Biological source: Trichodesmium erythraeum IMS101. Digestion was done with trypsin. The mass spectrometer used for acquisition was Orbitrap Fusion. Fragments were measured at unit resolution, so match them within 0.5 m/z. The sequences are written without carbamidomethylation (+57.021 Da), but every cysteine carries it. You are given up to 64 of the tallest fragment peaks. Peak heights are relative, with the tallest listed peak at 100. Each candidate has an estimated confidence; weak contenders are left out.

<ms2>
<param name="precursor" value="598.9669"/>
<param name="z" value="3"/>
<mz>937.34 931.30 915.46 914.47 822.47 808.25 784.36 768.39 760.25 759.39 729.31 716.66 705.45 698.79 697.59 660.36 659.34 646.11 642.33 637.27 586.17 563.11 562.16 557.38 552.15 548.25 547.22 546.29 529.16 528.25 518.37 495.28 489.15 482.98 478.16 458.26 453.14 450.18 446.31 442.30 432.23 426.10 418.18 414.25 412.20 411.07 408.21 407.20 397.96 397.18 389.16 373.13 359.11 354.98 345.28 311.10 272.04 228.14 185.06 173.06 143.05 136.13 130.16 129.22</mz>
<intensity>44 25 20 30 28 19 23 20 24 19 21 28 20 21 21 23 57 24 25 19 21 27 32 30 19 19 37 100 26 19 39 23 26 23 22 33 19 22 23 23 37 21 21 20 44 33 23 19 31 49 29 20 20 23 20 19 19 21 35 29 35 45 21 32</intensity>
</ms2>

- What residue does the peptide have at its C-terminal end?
  R (arginine).

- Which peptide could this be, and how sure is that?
  1) IQSISDDVDYLNSIGR, probability 0.99

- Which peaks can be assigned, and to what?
  Imm-Y 136.13 | y3^2 173.06 | b3-18 311.10 | y3 345.28 | y4-18 or a4 414.25 | y4 432.23 | b4 442.30 | b9-18^2 478.16 | y5-18 528.25 | b5 or y5-17 529.16 | y5 546.29 | y5 13C 547.22 | y6-17 642.33 | y6 659.34 | y6 13C 660.36 | b7 759.39 | y7 822.47 | y8 937.34

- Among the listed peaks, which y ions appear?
  y3, y4, y5, y6, y7 and y8.